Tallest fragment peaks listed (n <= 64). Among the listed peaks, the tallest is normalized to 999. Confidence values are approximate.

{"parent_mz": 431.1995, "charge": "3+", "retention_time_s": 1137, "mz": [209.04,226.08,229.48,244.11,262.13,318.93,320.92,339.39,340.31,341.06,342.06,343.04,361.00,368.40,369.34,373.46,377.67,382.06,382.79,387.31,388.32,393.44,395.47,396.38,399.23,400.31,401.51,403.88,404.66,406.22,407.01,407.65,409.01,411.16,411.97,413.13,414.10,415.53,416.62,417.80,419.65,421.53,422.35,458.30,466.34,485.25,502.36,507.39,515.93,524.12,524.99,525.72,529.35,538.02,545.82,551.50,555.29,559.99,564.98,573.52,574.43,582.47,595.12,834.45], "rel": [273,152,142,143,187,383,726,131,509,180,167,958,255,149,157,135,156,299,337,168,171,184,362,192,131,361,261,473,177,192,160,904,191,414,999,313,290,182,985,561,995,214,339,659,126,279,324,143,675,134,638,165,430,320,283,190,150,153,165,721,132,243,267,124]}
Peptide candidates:
- NKIEPQAPVDK and an iron(III) ion in place of three protons (+52.911 Da), position not fixed by the fragments	probable
From protein: Glutamine synthetase (glnA1, P9WN39)
Organism: Mycobacterium tuberculosis
Peak assignments: 244.11 y(2)-H2O+, 262.13 y(2)+, 377.67 y(7)++, 458.30 y(4)+, 466.34 b(8)++, 515.93 b(9)++, 529.35 y(5)+, 538.02 b(4)+, 573.52 b(10)++, 834.45 b(7)+

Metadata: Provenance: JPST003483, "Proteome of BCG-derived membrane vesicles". Taxon: Mycobacterium tuberculosis variant bovis BCG. The sample: strain: BCG; material: membrane vesicles; extract: SDS-PAGE in-gel tryptic digest. Proteins were proteolysed with trypsin. Instrument | LTQ Orbitrap Velos Pro. Fragment masses are of low resolution, good to about 0.5 m/z.